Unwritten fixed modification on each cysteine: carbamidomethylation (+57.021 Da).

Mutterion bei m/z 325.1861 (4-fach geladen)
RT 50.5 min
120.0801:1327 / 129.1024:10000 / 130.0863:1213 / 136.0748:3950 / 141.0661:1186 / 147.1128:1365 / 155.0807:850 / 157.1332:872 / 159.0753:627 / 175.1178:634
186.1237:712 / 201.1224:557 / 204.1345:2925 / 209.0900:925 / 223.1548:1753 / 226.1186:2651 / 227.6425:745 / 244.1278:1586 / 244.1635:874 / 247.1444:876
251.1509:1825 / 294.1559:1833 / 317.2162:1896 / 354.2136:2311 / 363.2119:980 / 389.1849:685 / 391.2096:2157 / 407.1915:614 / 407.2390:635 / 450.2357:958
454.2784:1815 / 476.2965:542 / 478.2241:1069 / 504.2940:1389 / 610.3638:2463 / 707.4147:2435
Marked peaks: 147.11 (y1 +K) | 204.13 (y2 +G) | 317.22 (y3 +I) | 454.28 (y4 +H) | 227.64 (y4++) | 610.36 (y6 +GV) | 707.41 (y7 +P) | 354.21 (y7++) | 129.10 (y1-H2O) | 130.09 (y1-NH3) | 186.12 (y2-H2O) | 157.13 (a2) | 294.16 (int. GVH) | 391.21 (int. PGVH) | 407.19 (int. DKY) | 407.24 (int. GVHI) | 504.29 (int. PGVHI) | 136.07 (Y immonium)
Assignment: LADKYPGVHIGK [0.99]
Mods: none
Elemental formula: C60H96N16O16
Calculated monoisotopic mass: 1296.7190 Da
Precursor error: -2.9 ppm
Matched intensity: 66%
Backbone bonds with an ion: 6 of 11
Protein's organism: Rattus norvegicus
Precursor neutral mass: 1296.715 Da
Residues the ladder does not order: L1-Y5, G7-V8

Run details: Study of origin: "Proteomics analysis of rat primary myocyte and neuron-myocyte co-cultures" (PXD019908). Species sampled: Rattus norvegicus. Protein digestion was performed with trypsin. Acquisition was done on Q Exactive.